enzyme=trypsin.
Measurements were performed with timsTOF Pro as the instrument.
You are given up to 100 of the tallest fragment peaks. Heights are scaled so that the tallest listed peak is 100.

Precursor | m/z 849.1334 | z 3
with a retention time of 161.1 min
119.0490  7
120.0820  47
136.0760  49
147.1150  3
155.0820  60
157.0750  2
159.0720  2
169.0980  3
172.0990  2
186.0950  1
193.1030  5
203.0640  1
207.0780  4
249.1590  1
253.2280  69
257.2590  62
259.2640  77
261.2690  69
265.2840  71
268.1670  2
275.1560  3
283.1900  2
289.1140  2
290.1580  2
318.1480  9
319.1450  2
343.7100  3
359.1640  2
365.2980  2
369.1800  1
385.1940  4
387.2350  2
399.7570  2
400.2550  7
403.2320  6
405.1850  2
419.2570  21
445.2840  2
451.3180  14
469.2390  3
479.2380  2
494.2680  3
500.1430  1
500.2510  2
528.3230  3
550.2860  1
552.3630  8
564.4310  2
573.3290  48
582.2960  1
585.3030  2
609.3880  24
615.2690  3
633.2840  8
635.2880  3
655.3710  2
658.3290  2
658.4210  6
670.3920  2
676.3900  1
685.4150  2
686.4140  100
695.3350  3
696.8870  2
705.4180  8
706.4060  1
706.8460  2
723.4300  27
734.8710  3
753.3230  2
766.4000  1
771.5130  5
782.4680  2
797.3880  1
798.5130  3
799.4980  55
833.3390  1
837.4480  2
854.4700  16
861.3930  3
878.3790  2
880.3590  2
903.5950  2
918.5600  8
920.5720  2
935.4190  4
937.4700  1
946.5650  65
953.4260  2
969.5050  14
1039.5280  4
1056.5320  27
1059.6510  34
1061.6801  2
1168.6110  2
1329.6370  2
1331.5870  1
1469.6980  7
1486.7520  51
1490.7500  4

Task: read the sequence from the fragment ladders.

Precursor (3+) at m/z 849.1334: neutral mass 2544.378 Da.

y series read C-terminus first; origin at water plus a proton (19.018):
y1 451.3180: +432.3002 = K(+304.21)
y2 552.3630: +101.0450 = T
y3 609.3880: +57.0250 = G
y4 723.4300: +114.0420 = N
y5 854.4700: +131.0400 = M
y6 969.5050: +115.0350 = D
y7 1056.5320: +87.0270 = S
y? 1486.7520: +430.2200 = a gap of unknown composition
From the final y ion to the whole peptide (MH+): 1058.63 = a gap of unknown composition

b series, read from the N-terminus, starting from a proton (1.007):
b1 419.2570: +418.2497 = N with the terminal +304.21
b3 573.3290: +154.0720 = tentatively G + P, order unknown
b4 686.4140: +113.0850 = L/I
b5 799.4980: +113.0840 = L/I
b6 946.5650: +147.0670 = F
b7 1059.6510: +113.0860 = L/I

What the steps support is [+304.2071]-N<154.0720>LLFL<430.2200>SDMNGTK[+304.2071]; they leave the rest open. Read L as L or I.

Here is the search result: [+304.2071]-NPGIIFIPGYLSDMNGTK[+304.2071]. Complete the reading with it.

154.0720: PG, 154.074 by calculation
430.2200: PGYL, 430.222 by calculation
Whole peptide: calculated 2544.391 Da, measured 2544.378.

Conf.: 0.99
Fragment ions: F immonium 120.0820, Y immonium 136.0760, internal-PG 155.0820, internal-SD 203.0640, internal-PGI 268.1670, b(1) 419.2570, y(1) 451.3180, y(2) 552.3630, b(3) 573.3290, y(3) 609.3880, internal-PGYLSD 633.2840, y(9)-NH3++ 658.3290, a(4) 658.4210, b(4) 686.4140, y(4)-H2O 705.4180, y(4)-NH3 706.4060, y(4) 723.4300, y(11)-H2O++ 734.8710, b(5)-NH3 782.4680, b(5) 799.4980, y(5)-NH3 837.4480, y(5) 854.4700, b(6) 946.5650, y(6) 969.5050, y(7) 1056.5320, b(7) 1059.6510, y(11) 1486.7520